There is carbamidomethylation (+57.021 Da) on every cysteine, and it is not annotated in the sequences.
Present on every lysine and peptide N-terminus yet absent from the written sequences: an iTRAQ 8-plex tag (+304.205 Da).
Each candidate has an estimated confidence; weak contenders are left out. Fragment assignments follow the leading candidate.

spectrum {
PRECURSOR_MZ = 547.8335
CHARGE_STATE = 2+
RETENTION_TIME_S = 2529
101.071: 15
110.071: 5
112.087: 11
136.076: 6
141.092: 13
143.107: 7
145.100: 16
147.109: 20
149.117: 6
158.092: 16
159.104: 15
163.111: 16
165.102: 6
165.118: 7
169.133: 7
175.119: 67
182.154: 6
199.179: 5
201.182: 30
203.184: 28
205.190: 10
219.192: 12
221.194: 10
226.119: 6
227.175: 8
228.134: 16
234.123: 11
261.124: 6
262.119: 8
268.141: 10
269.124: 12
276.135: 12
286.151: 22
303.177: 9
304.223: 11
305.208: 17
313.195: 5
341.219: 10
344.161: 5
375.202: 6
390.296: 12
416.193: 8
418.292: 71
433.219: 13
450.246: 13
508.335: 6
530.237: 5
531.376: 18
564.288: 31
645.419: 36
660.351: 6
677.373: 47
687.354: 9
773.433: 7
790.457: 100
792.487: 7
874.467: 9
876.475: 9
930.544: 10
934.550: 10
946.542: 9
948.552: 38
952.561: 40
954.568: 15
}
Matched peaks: 112.09 is Imm-R-NH3; 158.09 is y1-NH3; 175.12 is y1; 276.14 is int(GAF); 390.30 is a1; 418.29 is b1; 433.22 is y4-NH3; 450.25 is y4; 531.38 is b2; 564.29 is y5; 645.42 is b3; 660.35 is y6-NH3; 677.37 is y6
Assignment: ILNGAFR
Match confidence: moderate

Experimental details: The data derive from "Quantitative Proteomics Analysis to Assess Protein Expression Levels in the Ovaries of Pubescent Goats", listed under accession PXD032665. Organism: Capra hircus. Sample details: strain: Anhui white goat; material: ovary; itraq mix: prepubertal and pubertal ovaries. Protease for the digest: trypsin. The instrument in this experiment was Q Exactive HF.